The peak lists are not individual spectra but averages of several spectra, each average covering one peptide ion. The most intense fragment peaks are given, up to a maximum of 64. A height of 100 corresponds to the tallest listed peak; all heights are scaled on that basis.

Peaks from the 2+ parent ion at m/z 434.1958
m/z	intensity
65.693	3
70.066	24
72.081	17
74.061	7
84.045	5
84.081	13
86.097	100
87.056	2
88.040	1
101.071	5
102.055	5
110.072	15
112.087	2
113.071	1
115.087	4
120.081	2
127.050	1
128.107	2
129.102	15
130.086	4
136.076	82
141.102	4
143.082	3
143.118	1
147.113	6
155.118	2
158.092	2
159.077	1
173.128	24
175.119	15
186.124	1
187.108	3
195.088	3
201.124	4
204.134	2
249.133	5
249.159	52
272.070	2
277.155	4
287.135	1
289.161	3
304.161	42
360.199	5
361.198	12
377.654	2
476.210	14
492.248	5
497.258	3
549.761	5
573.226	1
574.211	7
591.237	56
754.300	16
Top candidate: LYN[+0.9840]GDER, 99%
Modifications: deamidation on N3
Molecular formula: C36H54N10O15
Monoisotopic mass: 866.3770 Da
Intensity explained: 66%
Backbone bonds with an ion: 5 of 6
From protein: Sulfate/thiosulfate import ATP-binding protein CysA (cysA, P16676)
Location: 345-351
Matched peaks:
84.045,immonium E-18
86.097,immonium L/I
88.040,immonium D
102.055,immonium E
112.087,immonium R-17
136.076,immonium Y
158.092,y1-17
175.119,y1
249.159,a2
277.155,b2
287.135,y2-17
304.161,y2
377.654,y6^2
476.210,y4
573.226,y5-18
574.211,y5-17
591.237,y5
754.300,y6

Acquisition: Sample from Escherichia coli. Fragmentation used: HCD.